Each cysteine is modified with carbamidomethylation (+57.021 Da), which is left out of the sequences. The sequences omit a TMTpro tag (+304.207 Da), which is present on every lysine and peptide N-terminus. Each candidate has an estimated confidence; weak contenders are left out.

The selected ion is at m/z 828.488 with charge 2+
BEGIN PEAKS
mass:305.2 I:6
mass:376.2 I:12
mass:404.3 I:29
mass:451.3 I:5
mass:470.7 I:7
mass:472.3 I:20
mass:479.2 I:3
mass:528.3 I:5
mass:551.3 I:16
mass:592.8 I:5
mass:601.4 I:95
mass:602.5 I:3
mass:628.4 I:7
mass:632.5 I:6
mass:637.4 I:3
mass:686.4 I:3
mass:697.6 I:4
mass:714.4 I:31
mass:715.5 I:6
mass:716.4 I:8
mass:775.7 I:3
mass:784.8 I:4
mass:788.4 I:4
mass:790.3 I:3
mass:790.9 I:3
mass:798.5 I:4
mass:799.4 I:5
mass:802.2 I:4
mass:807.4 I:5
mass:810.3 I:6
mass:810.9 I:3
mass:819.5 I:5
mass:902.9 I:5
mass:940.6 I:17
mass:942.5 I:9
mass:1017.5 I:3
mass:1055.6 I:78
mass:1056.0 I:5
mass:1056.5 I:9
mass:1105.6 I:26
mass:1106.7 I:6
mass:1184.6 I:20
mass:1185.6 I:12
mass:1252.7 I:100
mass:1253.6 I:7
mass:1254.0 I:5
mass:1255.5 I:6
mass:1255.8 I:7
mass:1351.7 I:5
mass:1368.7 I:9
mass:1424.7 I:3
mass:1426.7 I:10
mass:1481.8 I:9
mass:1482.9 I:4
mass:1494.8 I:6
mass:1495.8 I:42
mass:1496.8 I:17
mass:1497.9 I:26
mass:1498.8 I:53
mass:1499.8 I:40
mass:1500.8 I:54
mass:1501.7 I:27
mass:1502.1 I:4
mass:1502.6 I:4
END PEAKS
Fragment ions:
| m/z | ion |
|---|---|
| 1252.7 | y10 |
| 601.4 | y5 |
| 1055.6 | b6 |
| 714.4 | b3 |
| 404.3 | b1 |
| 1105.6 | y9 |
| 1184.6 | b7 |
| 472.3 | y4 |
| 940.6 | b5 |
| 551.3 | b2 |
| 1185.6 | b7 isotope |
| 376.2 | a1 |
| 1481.8 | b10 |
| 1368.7 | b9 |
| 942.5 | y8 |
| 716.4 | y6 |
| 1255.8 | b8 |
| 1253.6 | y10 isotope |
| 715.5 | b3 isotope |
| 1106.7 | y9 isotope |
| 819.5 | p-H2O(2+) |
| 799.4 | a4 |
| 1351.7 | b9-NH3 |
| 1482.9 | b10 isotope |
| 602.5 | y5 isotope |
| 686.4 | a3 |
Matches:
  VFYILDEAILR, 99%
Elemental formula: C73[13C]7H127N15[15N]2O20; Calculated monoisotopic mass: 1654.9619 Da; Share of listed intensity explained: 57%; Cleavages seen: 9 of 10; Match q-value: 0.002; Measured neutral mass: 1654.961 Da; Order not shown by the fragments: none

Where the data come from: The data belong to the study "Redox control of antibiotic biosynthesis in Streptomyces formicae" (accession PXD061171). Sample origin: Streptomyces formicae. Conditions of this sample: material: whole-cell biomass; medium: SFM agar; time: 5 days growth. The peptides come from proteins digested with trypsin. Instrument: Orbitrap Eclipse; fragmentation: CID. Fragments were measured at unit resolution, so match them within 0.5 m/z.